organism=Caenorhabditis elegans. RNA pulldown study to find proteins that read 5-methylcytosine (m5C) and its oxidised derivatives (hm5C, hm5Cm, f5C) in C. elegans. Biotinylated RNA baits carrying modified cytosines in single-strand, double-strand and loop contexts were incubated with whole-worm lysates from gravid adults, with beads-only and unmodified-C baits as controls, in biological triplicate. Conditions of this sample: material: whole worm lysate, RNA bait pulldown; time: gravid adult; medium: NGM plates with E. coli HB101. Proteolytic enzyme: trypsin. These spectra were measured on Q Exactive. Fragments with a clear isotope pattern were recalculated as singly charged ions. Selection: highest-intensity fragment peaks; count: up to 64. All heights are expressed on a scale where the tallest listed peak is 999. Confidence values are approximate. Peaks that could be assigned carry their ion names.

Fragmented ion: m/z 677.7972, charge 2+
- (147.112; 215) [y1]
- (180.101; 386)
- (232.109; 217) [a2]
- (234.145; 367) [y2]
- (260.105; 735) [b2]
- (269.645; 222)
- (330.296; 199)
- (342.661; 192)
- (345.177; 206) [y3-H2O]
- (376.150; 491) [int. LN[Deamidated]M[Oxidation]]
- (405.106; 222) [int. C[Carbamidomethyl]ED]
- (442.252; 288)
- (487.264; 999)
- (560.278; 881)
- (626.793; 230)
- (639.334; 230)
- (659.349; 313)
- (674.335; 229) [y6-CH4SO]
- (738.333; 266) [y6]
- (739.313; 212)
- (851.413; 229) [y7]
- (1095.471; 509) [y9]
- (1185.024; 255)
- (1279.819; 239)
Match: VC[Carbamidomethyl]EDLN[Deamidated]M[Oxidation]LESK (fairly high, 95%)
Modified residues: carbamidomethylation on C2, deamidation on N6 and oxidation on M7
Elemental formula: C54H91N13O23S2
Calculated mass: 1353.5792 Da
Error: +0.5 ppm
Explained intensity: 44%
Backbone bonds with an ion: 5 of 10
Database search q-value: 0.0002
Source protein: Propionyl-CoA carboxylase beta chain, mitochondrial (pccb-1, Q20676)
Protein positions: 512-522
Organism: Caenorhabditis elegans
Measured neutral mass: 1353.580 Da
Order taken from the database: V1-C2, E3-D4, N6-E9